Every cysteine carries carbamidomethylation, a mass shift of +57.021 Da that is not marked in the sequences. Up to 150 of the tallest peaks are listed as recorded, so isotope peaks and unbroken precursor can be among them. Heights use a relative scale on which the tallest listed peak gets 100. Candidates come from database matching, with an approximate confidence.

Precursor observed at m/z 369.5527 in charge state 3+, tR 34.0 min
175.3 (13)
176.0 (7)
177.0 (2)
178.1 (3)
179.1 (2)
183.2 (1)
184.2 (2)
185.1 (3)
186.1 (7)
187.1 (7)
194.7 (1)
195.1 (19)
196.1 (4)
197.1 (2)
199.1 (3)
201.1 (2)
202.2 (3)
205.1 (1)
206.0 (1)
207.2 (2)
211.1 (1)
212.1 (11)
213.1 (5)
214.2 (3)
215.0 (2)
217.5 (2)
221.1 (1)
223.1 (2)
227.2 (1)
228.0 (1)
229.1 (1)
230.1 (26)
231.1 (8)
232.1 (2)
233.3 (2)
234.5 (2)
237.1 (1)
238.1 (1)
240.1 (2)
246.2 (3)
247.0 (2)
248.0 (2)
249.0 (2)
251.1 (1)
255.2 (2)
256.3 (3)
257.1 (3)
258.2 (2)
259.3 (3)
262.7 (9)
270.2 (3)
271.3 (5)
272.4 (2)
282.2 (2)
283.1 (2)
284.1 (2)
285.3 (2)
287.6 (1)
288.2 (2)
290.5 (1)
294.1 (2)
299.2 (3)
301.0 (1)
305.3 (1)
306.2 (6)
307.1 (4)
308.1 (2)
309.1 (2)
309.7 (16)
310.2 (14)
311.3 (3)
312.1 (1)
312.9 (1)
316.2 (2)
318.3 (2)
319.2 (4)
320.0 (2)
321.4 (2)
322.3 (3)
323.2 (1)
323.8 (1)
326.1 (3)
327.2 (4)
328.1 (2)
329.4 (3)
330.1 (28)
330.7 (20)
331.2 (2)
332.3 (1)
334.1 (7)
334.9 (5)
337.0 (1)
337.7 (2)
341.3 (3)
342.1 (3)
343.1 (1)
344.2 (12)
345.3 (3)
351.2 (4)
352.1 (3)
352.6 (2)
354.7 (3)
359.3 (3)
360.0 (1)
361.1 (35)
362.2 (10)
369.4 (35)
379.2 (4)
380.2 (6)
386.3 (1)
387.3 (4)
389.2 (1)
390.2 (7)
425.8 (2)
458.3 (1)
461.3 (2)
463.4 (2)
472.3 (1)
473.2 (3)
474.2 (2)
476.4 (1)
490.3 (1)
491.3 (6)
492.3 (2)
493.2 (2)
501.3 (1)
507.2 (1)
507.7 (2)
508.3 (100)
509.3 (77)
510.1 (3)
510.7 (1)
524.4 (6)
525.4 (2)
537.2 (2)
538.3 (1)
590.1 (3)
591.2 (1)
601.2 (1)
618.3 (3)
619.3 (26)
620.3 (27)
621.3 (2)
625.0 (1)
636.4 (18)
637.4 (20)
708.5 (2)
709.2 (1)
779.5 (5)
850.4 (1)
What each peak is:
175.3: y1 +R
288.2: y2 +L
387.3: y3 +V
524.4: y4 +H
262.7: y4^2
637.4: y5 +L
708.5: y6 +A
779.5: y7 +A
186.1: b2 +AN
257.1: b3 +A
361.1: b8^2
310.2: b4-18
525.4: y4 M+1
Putative peptide: ANAAAALHVLR
Chance of being right: 99%
Formula: C48H83N17O13 | Monoisotopic mass: 1105.6356 Da | Mass error: +0.6 ppm | Explained intensity: 14% | Observed mass: 1105.636 Da

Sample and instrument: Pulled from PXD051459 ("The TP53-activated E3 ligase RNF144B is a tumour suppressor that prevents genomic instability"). Origin (species): Mus musculus. Conditions of this sample: material: oncogene-expressing (E1A, HRas G12V) mouse embryonic fibroblasts; genotype: control shRNA (Renilla); medium: DMEM with 10% FBS. Cleaved with trypsin. Acquired on Orbitrap Eclipse with HCD. Fragment m/z values are accurate only to about 0.5.